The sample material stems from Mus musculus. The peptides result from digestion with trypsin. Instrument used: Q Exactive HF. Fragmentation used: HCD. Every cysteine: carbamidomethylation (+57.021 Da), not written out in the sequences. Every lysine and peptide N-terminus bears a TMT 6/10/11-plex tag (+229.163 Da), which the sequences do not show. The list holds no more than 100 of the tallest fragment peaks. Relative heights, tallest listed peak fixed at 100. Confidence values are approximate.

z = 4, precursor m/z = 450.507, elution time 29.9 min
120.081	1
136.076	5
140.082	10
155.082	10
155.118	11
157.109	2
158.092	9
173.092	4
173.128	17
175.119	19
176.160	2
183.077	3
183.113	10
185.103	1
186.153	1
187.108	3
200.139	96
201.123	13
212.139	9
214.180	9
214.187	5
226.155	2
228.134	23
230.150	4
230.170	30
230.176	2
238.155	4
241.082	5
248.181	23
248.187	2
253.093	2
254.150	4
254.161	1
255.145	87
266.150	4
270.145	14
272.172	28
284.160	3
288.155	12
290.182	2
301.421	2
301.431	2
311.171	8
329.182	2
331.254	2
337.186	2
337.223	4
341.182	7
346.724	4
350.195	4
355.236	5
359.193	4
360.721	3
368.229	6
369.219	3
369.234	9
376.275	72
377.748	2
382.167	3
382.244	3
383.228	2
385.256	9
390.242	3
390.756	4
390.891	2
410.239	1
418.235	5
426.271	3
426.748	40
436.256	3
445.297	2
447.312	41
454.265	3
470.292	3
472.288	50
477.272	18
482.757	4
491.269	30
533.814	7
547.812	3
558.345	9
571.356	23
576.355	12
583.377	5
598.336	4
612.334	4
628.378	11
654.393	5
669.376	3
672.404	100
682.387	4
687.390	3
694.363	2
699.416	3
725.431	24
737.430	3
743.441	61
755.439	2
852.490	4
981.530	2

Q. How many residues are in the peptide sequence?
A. 11 residues.

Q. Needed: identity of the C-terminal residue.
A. Lysine, written K.

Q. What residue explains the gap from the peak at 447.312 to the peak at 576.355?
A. Observed difference: 129.043. Matching residue: glutamate (E). Residue mass: 129.043.

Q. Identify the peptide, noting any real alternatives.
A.
- TRLHDELEEAK [firm]

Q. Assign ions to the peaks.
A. 230.170 cleaved tag, 360.721 b4-NH3++, 369.234 b4++, 376.275 y1, 418.235 b5-NH3++, 426.748 b5++, 447.312 y2, 470.292 b2-NH3, 482.757 b6-NH3++, 491.269 b6++, 547.812 b7++, 558.345 y3-H2O, 576.355 y3, 583.377 b3-NH3, 612.334 b8++, 687.390 y4-H2O, 852.490 b5, 981.530 b6